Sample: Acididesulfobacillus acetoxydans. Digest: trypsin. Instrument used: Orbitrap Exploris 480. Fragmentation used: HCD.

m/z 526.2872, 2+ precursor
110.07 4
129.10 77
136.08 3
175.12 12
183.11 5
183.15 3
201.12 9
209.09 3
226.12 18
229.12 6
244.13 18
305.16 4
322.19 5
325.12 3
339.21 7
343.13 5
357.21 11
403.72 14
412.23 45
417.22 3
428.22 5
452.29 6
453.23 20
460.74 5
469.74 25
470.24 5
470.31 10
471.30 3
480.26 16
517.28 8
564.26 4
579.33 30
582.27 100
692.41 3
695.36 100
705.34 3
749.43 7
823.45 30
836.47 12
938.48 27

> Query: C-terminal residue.
R, that is, arginine.

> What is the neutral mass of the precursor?
Applying (m/z − 1.00728) × 2 yields 1050.560 Da.

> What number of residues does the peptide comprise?
It contains 8 residues.

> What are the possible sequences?
LDKIEMFR (confidence 0.99)

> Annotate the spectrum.
175.12 = y1+, 201.12 = a2+, 229.12 = b2+, 244.13 = int DK, 305.16 = y2-NH3+, 322.19 = y2+, 339.21 = b3-H2O+, 357.21 = b3+, 403.72 = y6-NH3++, 412.23 = y6++, 452.29 = b4-H2O+, 453.23 = y3+, 460.74 = y7-H2O++, 469.74 = y7++, 517.28 = p-H2O++, 564.26 = y4-H2O+, 582.27 = y4+, 695.36 = y5+, 823.45 = y6+, 938.48 = y7+
Apparently also in the isolation window: ESSGIVSFAR/2 at m/z 526.77, with 480.26 = y4+, 579.33 = y5+, 692.41 = y6+, 749.43 = y7+, 836.47 = y8+